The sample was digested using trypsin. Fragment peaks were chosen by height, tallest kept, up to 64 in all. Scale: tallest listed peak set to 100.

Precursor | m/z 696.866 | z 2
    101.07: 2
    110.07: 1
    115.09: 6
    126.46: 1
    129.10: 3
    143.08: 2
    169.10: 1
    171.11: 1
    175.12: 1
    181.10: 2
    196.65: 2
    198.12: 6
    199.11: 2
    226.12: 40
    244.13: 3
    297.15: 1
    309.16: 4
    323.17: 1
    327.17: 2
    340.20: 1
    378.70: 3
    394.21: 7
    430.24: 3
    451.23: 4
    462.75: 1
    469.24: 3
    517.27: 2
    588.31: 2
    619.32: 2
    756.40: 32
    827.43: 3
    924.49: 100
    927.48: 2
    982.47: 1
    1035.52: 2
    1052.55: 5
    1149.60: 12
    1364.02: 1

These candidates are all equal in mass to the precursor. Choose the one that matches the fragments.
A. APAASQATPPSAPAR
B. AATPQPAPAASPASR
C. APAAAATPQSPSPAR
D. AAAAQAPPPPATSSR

Selected: B, AATPQPAPAASPASR. Series b and y, matched ions: 2 for A, 14 for B, 3 for C and 2 for D.

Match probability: 99%
Marked peaks: y1+ (175.12), y4+ (430.24), y5+ (517.27), y6+ (588.31), y8+ (756.40), y8++ (378.70), y9+ (827.43), y10+ (924.49), y10++ (462.75), y11+ (1052.55), y12+ (1149.60), b2+ (143.08), b3+ (244.13), b5+ (469.24), y11-NH3+ (1035.52), b3-H2O+ (226.12), b4-H2O+ (323.17), b5-H2O+ (451.23), b7-H2O+ (619.32), a2+ (115.09), int. PA (169.10), int. TP-CO (171.11), int. TP-H2O (181.10), int. TP (199.11), int. QPA (297.15), int. TPQ-H2O (309.16), int. TPQ (327.17), int. PQPA (394.21), imm(Q) (101.07)